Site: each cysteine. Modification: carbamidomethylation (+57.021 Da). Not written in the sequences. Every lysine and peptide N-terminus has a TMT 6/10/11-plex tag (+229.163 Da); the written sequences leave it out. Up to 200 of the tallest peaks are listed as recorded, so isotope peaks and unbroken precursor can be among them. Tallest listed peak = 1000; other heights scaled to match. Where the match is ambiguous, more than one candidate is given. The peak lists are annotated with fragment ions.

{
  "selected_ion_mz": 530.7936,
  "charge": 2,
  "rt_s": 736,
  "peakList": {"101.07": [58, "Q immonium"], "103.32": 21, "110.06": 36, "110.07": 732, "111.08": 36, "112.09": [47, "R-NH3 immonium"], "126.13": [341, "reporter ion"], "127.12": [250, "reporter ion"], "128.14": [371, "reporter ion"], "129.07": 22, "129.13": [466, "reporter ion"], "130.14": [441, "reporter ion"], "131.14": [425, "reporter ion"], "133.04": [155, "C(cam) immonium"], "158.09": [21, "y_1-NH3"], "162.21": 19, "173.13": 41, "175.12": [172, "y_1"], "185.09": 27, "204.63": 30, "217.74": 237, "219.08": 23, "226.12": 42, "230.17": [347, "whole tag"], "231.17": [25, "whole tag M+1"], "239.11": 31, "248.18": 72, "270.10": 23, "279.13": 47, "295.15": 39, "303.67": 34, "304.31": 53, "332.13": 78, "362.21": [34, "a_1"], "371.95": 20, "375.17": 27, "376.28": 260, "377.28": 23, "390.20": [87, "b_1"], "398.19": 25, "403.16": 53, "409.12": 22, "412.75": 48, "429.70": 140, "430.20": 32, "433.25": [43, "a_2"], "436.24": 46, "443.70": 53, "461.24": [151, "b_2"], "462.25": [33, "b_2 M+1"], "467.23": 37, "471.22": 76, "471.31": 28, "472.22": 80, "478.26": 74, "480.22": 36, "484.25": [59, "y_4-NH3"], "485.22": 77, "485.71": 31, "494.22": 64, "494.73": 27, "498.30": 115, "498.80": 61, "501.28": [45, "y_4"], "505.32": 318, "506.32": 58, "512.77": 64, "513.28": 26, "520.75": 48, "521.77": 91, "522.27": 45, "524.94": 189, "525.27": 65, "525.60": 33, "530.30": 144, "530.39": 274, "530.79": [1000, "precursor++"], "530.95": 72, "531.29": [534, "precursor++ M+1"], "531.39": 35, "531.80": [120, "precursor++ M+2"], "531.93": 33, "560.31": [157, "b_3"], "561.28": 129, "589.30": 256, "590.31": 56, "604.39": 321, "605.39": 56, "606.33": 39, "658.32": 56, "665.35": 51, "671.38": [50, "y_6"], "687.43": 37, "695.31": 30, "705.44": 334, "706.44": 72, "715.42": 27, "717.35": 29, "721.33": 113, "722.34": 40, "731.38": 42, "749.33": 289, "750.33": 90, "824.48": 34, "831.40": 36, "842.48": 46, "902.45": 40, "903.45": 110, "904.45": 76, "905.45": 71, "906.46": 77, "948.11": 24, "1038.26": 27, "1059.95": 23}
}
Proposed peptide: CAVPQTR (0.70)
Likely co-fragmented peptide: CAQCHTVEK [z=3] - y_1 376.28, y_2 505.32, b_3 589.30, y_3 604.39, y_4 705.44, b_4 749.33

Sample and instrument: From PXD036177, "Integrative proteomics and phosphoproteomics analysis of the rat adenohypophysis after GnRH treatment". Biological source: Rattus norvegicus. Experimental condition: material: adenohypophysis; multiplexed conditions: negative control and GnRH (gonadorelin) treated. Digested with trypsin. Mass spectrometer: Q Exactive HF. Fragmentation method: HCD.